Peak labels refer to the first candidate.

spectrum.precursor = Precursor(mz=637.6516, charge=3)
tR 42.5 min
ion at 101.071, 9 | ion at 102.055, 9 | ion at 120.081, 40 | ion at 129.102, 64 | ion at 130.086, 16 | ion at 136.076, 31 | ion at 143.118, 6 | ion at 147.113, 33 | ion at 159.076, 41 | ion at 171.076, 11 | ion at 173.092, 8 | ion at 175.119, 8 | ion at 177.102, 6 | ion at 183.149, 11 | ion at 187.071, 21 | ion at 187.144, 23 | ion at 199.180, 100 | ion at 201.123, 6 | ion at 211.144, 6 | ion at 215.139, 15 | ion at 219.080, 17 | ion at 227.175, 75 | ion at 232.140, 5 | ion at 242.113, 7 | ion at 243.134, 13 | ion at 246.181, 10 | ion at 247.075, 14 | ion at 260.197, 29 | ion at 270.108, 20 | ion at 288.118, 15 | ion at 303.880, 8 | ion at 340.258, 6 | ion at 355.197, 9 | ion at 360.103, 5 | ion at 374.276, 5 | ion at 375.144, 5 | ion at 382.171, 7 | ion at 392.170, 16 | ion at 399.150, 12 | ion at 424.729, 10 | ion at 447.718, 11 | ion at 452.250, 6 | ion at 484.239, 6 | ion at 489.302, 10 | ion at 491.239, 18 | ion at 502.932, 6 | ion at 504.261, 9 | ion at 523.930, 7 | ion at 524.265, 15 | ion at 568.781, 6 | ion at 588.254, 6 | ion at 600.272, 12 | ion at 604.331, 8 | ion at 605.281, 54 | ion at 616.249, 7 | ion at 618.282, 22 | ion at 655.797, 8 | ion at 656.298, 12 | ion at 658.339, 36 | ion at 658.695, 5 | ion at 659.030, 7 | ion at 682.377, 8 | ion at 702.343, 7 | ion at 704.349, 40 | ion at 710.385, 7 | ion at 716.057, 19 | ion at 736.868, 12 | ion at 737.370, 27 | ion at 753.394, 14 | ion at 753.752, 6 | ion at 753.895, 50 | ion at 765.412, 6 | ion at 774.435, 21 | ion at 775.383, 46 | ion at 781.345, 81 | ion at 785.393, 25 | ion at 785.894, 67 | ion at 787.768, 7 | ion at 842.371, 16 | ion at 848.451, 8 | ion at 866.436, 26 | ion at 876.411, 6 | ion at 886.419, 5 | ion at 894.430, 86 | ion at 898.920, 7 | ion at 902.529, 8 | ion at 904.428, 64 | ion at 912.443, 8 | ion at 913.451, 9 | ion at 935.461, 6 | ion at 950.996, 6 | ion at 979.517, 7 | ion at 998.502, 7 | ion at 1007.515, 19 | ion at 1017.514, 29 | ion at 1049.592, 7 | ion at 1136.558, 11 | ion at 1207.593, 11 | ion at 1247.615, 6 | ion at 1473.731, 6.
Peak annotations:
* 894.430 = b8
* 781.345 = b7
* 904.428 = y8
* 605.281 = y5
* 775.383 = y7
* 704.349 = y6
* 136.076 = imm(Y)
* 1017.514 = y9
* 866.436 = a8
* 618.282 = b6
* 1007.515 = b9
* 491.239 = y4
* 392.170 = y3
* 600.272 = b6-H2O
* 1207.593 = b11
* 447.718 = b8++
* 1136.558 = b10
* 102.055 = imm(E)
* 504.261 = b9++
* 175.119 = y1
* 702.343 = b13-NH3++
* 382.171 = b7-H2O++
* 979.517 = a9
* 588.254 = y5-NH3
* 568.781 = b10++
* 876.411 = b8-H2O
* 886.419 = y8-H2O
* 375.144 = y3-NH3
* 232.140 = y2
Top candidate: RSDTGTYIIEAVNVC[Carbamidomethyl]GR
Probability: 99%
Modifications: carbamidomethylation on C15 | Calculated monoisotopic mass: 1909.9316 Da | Precursor error: +0.7 ppm | Cleavages seen: 11 of 16 | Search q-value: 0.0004 | Taxon: Homo sapiens | Measured neutral mass: 1909.933 Da

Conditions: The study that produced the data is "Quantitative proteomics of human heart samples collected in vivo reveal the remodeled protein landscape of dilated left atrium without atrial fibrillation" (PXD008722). The sample was sourced from Homo sapiens. Recorded for this sample: material: right atrium biopsy; clinical group: mitral valve regurgitation; fraction: 8. For digestion, trypsin was used. For these measurements the instrument was Q Exactive and fragmentation was done by HCD.